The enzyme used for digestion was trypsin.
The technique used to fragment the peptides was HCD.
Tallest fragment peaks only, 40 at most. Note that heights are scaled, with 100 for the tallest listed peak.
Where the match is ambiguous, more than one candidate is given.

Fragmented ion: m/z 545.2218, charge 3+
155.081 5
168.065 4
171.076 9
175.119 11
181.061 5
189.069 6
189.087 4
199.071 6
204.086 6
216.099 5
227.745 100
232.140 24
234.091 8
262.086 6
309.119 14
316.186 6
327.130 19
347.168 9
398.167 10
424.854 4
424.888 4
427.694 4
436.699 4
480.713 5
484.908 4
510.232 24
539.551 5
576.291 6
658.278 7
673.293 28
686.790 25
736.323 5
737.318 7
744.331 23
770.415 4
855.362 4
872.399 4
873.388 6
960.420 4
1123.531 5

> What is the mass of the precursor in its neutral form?
Neutral mass: 1632.644 Da; formula: (m/z − 1.00728) × 3.

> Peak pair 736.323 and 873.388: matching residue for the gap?
The difference is 137.065, which corresponds to histidine (H), residue mass 137.059.

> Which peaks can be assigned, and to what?
175.119: y1
234.091: a2
262.086: b2
480.713: y7^2
539.551: p-17^3
576.291: y4
658.278: y10^2
686.790: y11^2
736.323: y5
737.318: y12^2
873.388: y6
960.420: y7

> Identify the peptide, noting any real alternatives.
C[Carbamidomethyl]TGPEESHC[Carbamidomethyl]LQC[Carbamidomethyl]R, secure, 99%
Looks chimeric with: ESQAYYDGR, 2+, precursor 544.74. Ions: y2 232.140, y3 347.168, y4 510.232, y5 673.293, y6 744.331